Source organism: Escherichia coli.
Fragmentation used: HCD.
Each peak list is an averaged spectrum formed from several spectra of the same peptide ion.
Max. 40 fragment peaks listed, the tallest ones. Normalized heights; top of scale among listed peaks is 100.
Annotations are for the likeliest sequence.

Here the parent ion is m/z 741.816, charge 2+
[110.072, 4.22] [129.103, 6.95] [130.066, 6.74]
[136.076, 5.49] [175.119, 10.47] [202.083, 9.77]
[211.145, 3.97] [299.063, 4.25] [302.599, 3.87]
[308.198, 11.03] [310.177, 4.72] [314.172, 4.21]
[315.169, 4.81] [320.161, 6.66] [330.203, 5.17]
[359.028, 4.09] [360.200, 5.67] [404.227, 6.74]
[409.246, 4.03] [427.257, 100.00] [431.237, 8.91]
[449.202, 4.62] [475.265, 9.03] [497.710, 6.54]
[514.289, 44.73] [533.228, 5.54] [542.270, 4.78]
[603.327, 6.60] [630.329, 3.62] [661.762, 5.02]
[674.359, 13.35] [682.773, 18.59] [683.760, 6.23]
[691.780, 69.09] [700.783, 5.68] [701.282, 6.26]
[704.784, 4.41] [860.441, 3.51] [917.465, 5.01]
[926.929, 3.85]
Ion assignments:
175.12: y1
404.23: y4
475.27: y5
603.33: y6
674.36: y7
860.44: y8
917.47: y9
136.08: immonium Y
Match: D(+43.99)GYADGWAQAGTAR
ID confidence: 0.90
Lower-ranked matches: none found
PTMs: carboxylation on D1
Formula: C62H87N19O24
Theoretical neutral mass: 1481.6171 Da
Matched intensity: 13%
Bond coverage: 7 of 13
From protein: Large ribosomal subunit protein uL6 (rplF, P0AG55)
Order taken from the database: D1-D5, G11-A13